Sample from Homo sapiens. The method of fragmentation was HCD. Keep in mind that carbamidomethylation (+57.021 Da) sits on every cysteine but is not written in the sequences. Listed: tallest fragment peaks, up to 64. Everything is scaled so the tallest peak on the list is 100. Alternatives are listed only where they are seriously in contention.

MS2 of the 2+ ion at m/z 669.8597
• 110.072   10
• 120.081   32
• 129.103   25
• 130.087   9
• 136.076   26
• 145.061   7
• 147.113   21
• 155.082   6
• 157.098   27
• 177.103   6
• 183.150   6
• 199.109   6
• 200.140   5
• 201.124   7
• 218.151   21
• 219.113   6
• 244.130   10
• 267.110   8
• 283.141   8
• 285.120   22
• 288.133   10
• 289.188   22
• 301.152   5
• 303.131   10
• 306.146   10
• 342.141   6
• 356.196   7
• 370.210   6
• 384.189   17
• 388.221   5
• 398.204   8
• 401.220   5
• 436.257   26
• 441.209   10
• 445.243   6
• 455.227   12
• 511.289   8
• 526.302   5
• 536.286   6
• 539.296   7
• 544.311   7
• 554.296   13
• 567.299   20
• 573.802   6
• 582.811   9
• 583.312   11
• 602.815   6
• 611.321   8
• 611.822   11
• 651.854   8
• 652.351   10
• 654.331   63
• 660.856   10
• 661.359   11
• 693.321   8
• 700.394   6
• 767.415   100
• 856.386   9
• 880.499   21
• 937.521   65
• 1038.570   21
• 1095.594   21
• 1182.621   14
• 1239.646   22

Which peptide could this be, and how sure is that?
{"VGSGTGILSMFAAK": 0.99}

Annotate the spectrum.
767.415 → y7+
937.521 → y9+
654.331 → y6+
120.081 → imm(F)
157.098 → b2+
436.257 → y4+
129.103 → a2+
289.188 → y3+
1239.646 → y13+
880.499 → y8+
1038.570 → y10+
1095.594 → y11+
218.151 → y2+
147.113 → y1+
567.299 → y5+
384.189 → b5-H2O+
1182.621 → y12+
554.296 → b7-H2O+
611.822 → y13-H2O++ M+1
661.359 → precursor-H2O++ M+1
583.312 → y12-H2O++ M+1
303.131 → internal GSGT
244.130 → b3+
441.209 → b6-H2O+
660.856 → precursor-H2O++
130.087 → y1-NH3+
582.811 → y12-H2O++
283.141 → b4-H2O+
611.321 → y13-H2O++
539.296 → y11-H2O++
145.061 → internal GS
201.124 → y2-NH3+
219.113 → internal FA
301.152 → b4+
200.140 → y2-H2O+

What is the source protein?
Protein arginine N-methyltransferase 8 (PRMT8, Q9NR22), residues 118 to 131.

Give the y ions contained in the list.
y1, y2, y3, y4, y5, y6, y7, y8, y9, y10, y11, y12 and y13.